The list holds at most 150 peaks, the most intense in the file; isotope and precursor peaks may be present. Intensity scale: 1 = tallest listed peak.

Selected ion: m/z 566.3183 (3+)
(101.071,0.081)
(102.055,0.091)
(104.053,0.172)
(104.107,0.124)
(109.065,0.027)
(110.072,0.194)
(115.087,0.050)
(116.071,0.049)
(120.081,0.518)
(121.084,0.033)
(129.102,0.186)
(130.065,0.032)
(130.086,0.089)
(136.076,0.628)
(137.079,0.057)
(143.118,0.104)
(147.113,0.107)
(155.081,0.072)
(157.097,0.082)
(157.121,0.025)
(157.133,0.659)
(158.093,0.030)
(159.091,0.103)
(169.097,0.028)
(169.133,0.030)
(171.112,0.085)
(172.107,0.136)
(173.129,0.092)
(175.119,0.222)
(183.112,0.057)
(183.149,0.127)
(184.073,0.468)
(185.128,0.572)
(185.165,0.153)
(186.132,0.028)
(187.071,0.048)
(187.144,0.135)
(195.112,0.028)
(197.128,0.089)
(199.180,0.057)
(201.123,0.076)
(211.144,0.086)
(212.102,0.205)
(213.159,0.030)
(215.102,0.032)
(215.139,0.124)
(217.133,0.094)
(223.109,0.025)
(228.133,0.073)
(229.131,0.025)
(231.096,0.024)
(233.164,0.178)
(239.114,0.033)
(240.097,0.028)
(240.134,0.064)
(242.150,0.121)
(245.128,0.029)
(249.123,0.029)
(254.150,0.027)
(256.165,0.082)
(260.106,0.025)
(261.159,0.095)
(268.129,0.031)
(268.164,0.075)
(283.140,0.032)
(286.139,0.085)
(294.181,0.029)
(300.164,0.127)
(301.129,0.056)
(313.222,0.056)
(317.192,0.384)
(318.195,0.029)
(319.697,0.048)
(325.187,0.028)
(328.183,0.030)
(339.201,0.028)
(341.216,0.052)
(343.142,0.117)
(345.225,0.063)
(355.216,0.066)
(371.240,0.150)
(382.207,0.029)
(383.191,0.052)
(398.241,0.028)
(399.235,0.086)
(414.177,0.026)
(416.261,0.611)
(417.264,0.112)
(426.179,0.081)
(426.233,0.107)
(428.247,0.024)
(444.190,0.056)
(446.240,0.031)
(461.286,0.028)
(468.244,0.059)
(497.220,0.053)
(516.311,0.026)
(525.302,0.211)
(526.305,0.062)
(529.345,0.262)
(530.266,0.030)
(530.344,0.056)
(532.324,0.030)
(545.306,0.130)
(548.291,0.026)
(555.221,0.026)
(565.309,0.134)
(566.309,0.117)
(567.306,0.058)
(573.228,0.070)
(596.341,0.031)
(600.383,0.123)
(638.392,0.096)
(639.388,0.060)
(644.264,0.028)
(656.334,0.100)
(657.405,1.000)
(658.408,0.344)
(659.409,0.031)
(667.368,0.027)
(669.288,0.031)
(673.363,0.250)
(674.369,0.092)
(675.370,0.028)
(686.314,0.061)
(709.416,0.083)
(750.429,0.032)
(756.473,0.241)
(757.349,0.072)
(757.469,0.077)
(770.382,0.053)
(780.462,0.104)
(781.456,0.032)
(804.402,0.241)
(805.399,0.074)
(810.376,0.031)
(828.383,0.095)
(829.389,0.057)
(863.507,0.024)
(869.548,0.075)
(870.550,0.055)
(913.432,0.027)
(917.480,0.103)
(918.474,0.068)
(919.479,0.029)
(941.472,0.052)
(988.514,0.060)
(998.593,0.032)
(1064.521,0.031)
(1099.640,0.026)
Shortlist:
  PLSGAVIAAIMQEAGLR (secure, 99%)
PTMs: none
Elemental formula: C74H129N21O22S
Monoisotopic mass: 1695.9342 Da
Precursor error: -0.7 ppm
Bond coverage: 12 of 16
Species: Neurospora crassa
Observed mass: 1695.933 Da
Termini: one end was not made by the enzyme
Order not fixed by the main ion series: P1-L2, S3-A5, G15-L16
Fragment assignments: 101.071 [Q immonium], 102.055 [E immonium], 104.053 [M immonium], 158.093 [y(1)-NH3], 175.119 [y(1)], 183.149 [a(2)], 211.144 [b(2)], 228.133 [internal GAV], 242.150 [internal AGL], 256.165 [internal IAA], 328.183 [y(6)-H2O++], 341.216 [internal GAVI], 345.225 [y(3)], 398.241 [a(5)], 399.235 [y(4)-NH3], 416.261 [y(4)], 417.264 [y(4) M+1], 426.233 [b(5)], 525.302 [b(6)], 526.305 [b(6) M+1], 545.306 [y(5)], 638.392 [b(7)], 656.334 [y(6)-NH3], 673.363 [y(6)], 674.369 [y(6) M+1], 675.370 [y(6) M+2], 709.416 [b(8)], 780.462 [b(9)], 804.402 [y(7)], 805.399 [y(7) M+1], 917.480 [y(8)], 988.514 [y(9)]

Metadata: Sample organism: Neurospora crassa. Sample details: strain: FGSC 2489; genotype: wild type; medium: Vogel's salts, pre-grown on 2% sucrose; treatment: glucomannodextrins; dose: 2 mM; time: 2 minute. Peptides were generated by digestion with trypsin. Which instrument? Q Exactive.